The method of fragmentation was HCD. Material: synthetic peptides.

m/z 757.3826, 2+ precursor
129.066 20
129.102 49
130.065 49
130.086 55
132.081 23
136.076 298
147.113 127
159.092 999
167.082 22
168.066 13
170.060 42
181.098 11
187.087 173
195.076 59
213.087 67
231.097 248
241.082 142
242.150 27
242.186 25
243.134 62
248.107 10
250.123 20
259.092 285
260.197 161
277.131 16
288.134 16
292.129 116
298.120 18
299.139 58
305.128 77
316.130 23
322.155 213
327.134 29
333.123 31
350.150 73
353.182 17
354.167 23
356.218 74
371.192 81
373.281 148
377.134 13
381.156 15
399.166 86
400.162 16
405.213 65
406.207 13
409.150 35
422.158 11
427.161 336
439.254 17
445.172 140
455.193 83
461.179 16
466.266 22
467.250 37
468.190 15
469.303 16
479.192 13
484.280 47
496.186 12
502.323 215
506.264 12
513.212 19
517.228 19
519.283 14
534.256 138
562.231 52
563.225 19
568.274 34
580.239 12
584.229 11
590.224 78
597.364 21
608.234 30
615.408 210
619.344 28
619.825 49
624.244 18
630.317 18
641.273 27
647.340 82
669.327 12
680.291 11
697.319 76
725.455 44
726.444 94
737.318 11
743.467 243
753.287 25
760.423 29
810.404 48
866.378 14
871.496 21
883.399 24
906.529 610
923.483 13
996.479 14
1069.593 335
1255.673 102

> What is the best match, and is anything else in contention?
EEWYYQIEILK
ID confidence: confident, 99%

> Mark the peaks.
159.092 is imm. W; 906.529 is y(7); 427.161 is b(3)-H2O; 1069.593 is y(8); 136.076 is imm. Y; 259.092 is b(2); 231.097 is a(2); 743.467 is y(6); 502.323 is y(4); 322.155 is internal WY-CO; 615.408 is y(5); 260.197 is y(2); 373.281 is y(3); 241.082 is b(2)-H2O; 445.172 is b(3); 534.256 is internal YQIE; 147.113 is y(1); 292.129 is internal YQ; 1255.673 is y(9); 726.444 is y(6)-NH3; 455.193 is internal YYQ; 371.192 is internal QIE; 590.224 is b(4)-H2O; 356.218 is internal IEI; 350.150 is internal WY; 405.213 is internal YQI; 243.134 is internal IE; 299.139 is internal YY-CO; 130.086 is y(1)-NH3; 619.825 is y(9)-NH3²⁺; 129.102 is y(1)-H2O; 484.280 is internal QIEI; 725.455 is y(6)-H2O; 568.274 is internal YYQI; 608.234 is b(4); 327.134 is internal YY; 242.150 is internal QI; 641.273 is internal WYYQ; 753.287 is b(5)-H2O; 242.186 is y(2)-H2O; 316.130 is internal EW; 513.212 is internal WYY; 298.120 is internal EW-H2O; 353.182 is internal QIE-H2O; 461.179 is internal EWY-H2O; 469.303 is internal IEIL; 288.134 is internal EW-CO; 479.192 is internal EWY; 580.239 is a(4)